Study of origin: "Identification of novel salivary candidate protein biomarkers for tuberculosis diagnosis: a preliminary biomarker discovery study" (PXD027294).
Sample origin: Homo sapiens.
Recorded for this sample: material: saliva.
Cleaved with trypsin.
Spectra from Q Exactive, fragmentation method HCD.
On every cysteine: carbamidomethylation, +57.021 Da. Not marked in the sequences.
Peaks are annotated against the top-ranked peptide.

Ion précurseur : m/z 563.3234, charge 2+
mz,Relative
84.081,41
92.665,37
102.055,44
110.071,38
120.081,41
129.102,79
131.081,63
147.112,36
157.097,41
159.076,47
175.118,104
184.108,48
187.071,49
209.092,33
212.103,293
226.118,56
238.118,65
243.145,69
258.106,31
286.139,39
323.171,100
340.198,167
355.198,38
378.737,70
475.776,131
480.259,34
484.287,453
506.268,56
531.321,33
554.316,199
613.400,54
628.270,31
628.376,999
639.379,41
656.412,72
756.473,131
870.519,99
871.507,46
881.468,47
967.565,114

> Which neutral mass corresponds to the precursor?
Mass (neutral) 1124.632 Da, computed as (m/z − 1.00728) × 2.

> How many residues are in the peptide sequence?
11 residues in total.

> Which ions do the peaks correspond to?
* 175.118 = y1 +R
* 531.321 = y5
* 628.376 = y6 +P
* 756.473 = y7 +K
* 378.737 = y7++
* 870.519 = y8 +N
* 967.565 = y9 +P
* 484.287 = y9++
* 159.076 = b2 +GT
* 475.776 = y9-NH3++
* 238.118 = b3-H2O
* 480.259 = b5-H2O
* 131.081 = a2
* 554.316 = precursor-H2O++
* 184.108 = internal-PN-CO
* 212.103 = internal-PN
* 243.145 = internal-NK
* 340.198 = internal-PNK
* 355.198 = internal-PSVA
* 84.081 = immonium K-NH3

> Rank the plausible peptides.
GTPNKPSVAVR
Confidence: secure

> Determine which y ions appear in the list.
y1, y5, y6, y7, y8 and y9.

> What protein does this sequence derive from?
Kallikrein-1 (KLK1, P06870), residues 236 to 246.